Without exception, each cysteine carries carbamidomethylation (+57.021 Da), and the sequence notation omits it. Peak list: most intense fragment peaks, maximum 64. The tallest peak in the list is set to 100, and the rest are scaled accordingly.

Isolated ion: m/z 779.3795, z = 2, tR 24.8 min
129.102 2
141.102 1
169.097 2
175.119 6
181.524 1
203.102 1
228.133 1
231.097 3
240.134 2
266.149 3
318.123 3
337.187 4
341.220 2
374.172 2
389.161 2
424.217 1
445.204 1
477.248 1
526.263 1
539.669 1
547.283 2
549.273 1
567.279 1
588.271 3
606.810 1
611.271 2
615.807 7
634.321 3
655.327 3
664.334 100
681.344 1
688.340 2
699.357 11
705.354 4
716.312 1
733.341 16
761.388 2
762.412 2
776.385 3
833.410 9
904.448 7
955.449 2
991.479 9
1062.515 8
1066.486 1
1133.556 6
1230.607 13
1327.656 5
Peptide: TEPPAASAGAASGEVSR, probability 99%
PTMs: none | Chemical formula: C63H104N20O26 | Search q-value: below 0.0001 | Order not shown by the fragments: T1-E2, G13-S16
Identified fragments: y15^2 664.334, y14 1230.607, y11 991.479, y9 833.410, y12 1062.515, y14^2 615.807, y10 904.448, y1 175.119, y13 1133.556, y15 1327.656, y7 705.354, int. PPAA 337.187, b2 231.097, y15-H2O^2 655.327, int. PPA 266.149, y6 634.321, y8 776.385, int. PA 169.097, int. PAA 240.134, y5 547.283, a2 203.102, int. PA-CO 141.102, b6 567.279, int. PPAAS 424.217, b6-H2O 549.273

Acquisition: The sample was sourced from Toxoplasma gondii ME49. Sample details: strain: ME49; extract: in-gel tryptic digest. Digestion was done with trypsin. MS used: Orbitrap Eclipse.